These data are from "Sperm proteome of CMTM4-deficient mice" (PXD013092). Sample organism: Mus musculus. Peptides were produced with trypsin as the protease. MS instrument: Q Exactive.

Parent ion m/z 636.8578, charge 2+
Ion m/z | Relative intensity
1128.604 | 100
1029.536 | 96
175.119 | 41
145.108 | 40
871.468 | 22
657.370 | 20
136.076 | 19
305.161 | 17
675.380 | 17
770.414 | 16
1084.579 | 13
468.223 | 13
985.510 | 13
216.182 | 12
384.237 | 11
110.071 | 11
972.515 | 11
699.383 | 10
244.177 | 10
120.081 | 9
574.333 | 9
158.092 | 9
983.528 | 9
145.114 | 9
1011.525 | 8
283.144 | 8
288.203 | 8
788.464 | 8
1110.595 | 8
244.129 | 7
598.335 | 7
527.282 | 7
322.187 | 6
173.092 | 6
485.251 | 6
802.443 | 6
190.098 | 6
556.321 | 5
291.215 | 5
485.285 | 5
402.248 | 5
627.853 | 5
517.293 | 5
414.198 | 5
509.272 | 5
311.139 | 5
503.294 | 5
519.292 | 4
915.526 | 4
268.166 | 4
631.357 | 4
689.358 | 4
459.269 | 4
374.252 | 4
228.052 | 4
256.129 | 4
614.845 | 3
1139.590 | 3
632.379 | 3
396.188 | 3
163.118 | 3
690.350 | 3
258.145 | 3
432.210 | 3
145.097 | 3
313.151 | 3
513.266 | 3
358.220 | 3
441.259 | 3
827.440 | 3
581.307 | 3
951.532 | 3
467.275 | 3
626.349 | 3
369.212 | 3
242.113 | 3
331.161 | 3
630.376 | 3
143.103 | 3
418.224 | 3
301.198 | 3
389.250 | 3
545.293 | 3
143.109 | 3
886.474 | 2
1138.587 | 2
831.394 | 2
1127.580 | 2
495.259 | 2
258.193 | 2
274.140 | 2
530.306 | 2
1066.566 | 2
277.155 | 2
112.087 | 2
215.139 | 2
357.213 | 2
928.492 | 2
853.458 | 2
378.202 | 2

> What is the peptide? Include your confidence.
{"(itraq4)-VGTTATLYFR": "very high"}

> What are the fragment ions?
1029.536 → y_9
175.119 → y_1
145.108 → whole tag
871.468 → y_7
657.370 → b_6-H2O
136.076 → imm(Y)
305.161 → y_2-NH3
675.380 → b_6
770.414 → y_6
468.223 → y_3-NH3
216.182 → a_1
384.237 → b_3-H2O
972.515 → y_8
699.383 → y_5
244.177 → b_1
120.081 → imm(F)
574.333 → b_5
158.092 → y_1-NH3
1011.525 → y_9-H2O
283.144 → YF-CO internal
788.464 → b_7
598.335 → y_4
322.187 → y_2
173.092 → TA internal
485.251 → y_3
556.321 → b_5-H2O
485.285 → b_4-H2O
402.248 → b_3
627.853 → precursor-H2O++
311.139 → YF internal
503.294 → b_4
374.252 → a_3
256.129 → TTA-H2O internal
145.097 → TA-CO internal
581.307 → y_4-NH3
951.532 → b_8
331.161 → GTTA internal
301.198 → b_2
274.140 → TTA internal
277.155 → LY internal
112.087 → imm(R-NH3)
215.139 → TL internal
853.458 → y_7-H2O
378.202 → TLY internal

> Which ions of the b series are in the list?
b1, b2, b3, b4, b5, b6, b7 and b8.